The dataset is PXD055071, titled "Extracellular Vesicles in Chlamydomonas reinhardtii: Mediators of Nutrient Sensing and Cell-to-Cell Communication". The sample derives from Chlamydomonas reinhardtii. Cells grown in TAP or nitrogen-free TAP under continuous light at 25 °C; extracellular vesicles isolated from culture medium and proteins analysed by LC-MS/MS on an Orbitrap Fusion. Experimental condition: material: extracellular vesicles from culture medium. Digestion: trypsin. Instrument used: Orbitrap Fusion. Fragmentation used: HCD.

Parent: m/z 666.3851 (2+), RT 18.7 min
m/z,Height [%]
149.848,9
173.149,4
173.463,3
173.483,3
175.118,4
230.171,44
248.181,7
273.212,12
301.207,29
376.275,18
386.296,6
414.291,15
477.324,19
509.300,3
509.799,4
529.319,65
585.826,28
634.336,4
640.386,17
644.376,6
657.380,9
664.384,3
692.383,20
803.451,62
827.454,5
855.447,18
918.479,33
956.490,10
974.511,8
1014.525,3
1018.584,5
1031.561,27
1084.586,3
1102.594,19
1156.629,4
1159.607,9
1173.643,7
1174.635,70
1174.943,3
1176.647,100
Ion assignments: 376.28 is y1; 477.32 is y2; 640.39 is y3; 803.45 is y4; 918.48 is y5; 1031.56 is y6; 301.21 is b1; 414.29 is b2; 529.32 is b3; 692.38 is b4; 855.45 is b5; 956.49 is b6; 273.21 is a1; 386.30 is a2; 664.38 is a4; 827.45 is a5; 657.38 is precursor-18^2; 230.17 is whole tag
Hits:
#1 [+229.1629]-AIDYYTK[+229.1629] | 99%
Molecular formula: C57[13C]8H100N10[15N]2O17; Theoretical neutral mass: 1330.7538 Da; Explained intensity: 57%; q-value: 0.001